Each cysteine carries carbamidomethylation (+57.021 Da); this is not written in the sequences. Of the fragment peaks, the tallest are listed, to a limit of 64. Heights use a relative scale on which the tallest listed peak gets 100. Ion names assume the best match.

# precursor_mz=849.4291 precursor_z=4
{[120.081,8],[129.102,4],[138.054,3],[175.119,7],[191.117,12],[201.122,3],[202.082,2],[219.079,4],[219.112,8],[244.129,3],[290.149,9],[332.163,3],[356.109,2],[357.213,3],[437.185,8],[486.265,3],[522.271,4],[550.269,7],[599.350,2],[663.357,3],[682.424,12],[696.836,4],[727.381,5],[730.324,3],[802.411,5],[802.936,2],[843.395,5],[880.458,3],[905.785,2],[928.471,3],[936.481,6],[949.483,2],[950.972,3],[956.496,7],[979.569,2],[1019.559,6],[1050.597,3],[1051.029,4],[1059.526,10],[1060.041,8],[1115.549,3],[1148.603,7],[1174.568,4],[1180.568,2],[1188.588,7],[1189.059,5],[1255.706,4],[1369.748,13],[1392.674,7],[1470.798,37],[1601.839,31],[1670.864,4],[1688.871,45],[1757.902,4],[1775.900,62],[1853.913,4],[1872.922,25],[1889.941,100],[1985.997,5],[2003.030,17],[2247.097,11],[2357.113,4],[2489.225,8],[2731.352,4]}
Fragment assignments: 175.119 y1+ | 682.424 y6+ | 1255.706 y12+ | 1369.748 y13+ | 1470.798 y14+ | 1601.839 y15+ | 1688.871 y16+ | 1775.900 y17+ | 1889.941 y18+ | 2003.030 y19+ | 1059.526 y20++ | 2247.097 y21+ | 1188.588 y22++ | 2489.225 y23+ | 219.112 b2+ | 290.149 b3+ | 437.185 b4+ | 550.269 b5+ | 663.357 b6+ | 1019.559 b9+ | 1148.603 b10+ | 1392.674 b12+ | 696.836 b12++ | 979.569 y9-NH3+ | 1050.597 y10-NH3+ | 727.381 y14-NH3++ | 1670.864 y16-H2O+ | 1757.902 y17-H2O+ | 1872.922 y18-NH3+ | 936.481 y18-H2O++ | 1985.997 y19-NH3+ | 1051.029 y20-NH3++ | 1115.549 y21-NH3++ | 599.350 b6-CH4SO+ | 191.117 a2+ | 522.271 a5+ | 201.122 VT internal | 202.082 NS internal | 219.079 AM[+15.9949] internal | 244.129 DK internal | 332.163 AM[+15.9949]I internal | 357.213 IDK internal | 120.081 immonium F
Best match: AFAM[+15.9949]IIDKLEEDINSSMTNSTAASRPPVTLR
Confidence in the match: 0.99
Calculated mass: 3393.6908 Da; Order not fixed by the main ion series: A1-F2, D7-K8, S20-R25, P26-L30

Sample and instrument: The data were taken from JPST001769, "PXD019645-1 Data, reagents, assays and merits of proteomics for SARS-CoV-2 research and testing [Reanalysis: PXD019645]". Protease for the digest: trypsin. Data acquired on Orbitrap Fusion Lumos.